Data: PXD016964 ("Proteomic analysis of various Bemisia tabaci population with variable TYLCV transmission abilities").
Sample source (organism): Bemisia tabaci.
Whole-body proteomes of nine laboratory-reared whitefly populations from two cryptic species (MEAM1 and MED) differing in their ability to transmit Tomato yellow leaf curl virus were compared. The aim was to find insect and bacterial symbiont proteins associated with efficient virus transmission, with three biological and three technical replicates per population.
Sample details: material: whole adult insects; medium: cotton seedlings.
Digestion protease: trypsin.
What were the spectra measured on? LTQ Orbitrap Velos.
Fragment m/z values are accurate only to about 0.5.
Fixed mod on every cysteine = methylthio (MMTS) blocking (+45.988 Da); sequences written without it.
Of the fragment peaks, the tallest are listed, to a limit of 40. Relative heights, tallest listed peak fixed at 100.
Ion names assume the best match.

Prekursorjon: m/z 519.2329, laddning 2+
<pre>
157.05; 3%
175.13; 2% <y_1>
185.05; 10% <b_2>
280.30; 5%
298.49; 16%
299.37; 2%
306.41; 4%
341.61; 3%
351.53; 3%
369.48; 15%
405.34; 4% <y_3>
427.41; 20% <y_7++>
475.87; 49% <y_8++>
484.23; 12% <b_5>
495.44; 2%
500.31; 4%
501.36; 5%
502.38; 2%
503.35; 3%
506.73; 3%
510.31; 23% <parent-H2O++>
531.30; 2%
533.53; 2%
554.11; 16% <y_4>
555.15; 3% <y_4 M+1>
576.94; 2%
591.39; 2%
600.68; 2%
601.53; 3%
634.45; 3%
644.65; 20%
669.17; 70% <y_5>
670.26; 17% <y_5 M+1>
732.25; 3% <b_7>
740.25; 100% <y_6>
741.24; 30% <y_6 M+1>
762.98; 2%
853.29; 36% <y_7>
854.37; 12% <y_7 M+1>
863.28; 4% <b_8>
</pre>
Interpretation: SPIADCVMR
Conf.: high
Modifications: only the fixed ones
Formula: C41H72N12O13S3
Theoretical neutral mass: 1036.4504 Da
Error: +0.8 ppm
Source protein: Phosphotyrosine protein phosphatase I domain-containing protein (BEMITA_LOCUS12598, A0A9P0F8K4)
Residues: 81-89
Residues whose order the peaks leave open: none